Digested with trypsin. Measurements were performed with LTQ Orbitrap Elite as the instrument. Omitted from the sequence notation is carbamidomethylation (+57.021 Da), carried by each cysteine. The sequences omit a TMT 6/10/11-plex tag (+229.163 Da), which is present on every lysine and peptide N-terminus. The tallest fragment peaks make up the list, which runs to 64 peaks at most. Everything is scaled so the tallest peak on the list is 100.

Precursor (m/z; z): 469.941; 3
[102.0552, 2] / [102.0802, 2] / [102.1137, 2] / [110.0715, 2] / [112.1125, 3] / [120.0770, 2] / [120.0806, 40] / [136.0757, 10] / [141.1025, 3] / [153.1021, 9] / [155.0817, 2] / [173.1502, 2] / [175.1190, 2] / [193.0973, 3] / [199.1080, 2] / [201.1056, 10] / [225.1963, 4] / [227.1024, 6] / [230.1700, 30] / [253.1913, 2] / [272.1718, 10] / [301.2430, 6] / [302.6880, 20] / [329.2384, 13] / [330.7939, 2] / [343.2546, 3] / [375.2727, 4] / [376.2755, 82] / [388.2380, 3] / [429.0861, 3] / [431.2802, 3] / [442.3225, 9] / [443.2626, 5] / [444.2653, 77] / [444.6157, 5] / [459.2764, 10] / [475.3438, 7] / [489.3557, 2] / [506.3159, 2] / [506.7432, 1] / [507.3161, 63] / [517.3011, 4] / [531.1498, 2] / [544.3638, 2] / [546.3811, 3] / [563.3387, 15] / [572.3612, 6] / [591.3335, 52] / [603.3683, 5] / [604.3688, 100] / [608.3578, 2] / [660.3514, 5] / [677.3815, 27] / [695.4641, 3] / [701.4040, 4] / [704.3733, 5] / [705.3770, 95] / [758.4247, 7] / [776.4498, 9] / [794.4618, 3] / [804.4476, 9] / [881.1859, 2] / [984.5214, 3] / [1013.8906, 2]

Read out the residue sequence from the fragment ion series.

The neutral mass calculated from the precursor m/z 469.941 and charge 3+ is 1406.801 Da.

Take water plus a proton (19.018) as the start and read the y series from the C-terminus:
y1 376.2755: +357.2577 = K(+229.16)
y2 507.3161: +131.0406 = M
y3 604.3688: +97.0527 = P
Gap between the last y ion and the whole peptide (MH+): 803.44 = an unresolved gap

Series: b; read from: N-terminus; start: a proton (1.007):
b1 329.2384: +328.2311 = V with the terminal +229.16
b2 444.2653: +115.0269 = D
b3 591.3335: +147.0682 = F
b4 705.3770: +114.0435 = N
b5 804.4476: +99.0706 = V
How far from the last b ion to MH+ minus water? 585.35 = an unresolved gap

The peptide that matches is VDFNVPMK, with a calculated mass of 1406.800 Da.

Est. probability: 99%
Annotated peaks: 120.08 (imm. F) | 230.17 (whole tag) | 301.24 (a1) | 302.69 (y3^2) | 329.24 (b1) | 376.28 (y1) | 444.27 (b2) | 507.32 (y2) | 563.34 (a3) | 591.33 (b3) | 604.37 (y3) | 677.38 (a4) | 705.38 (b4) | 776.45 (a5) | 804.45 (b5)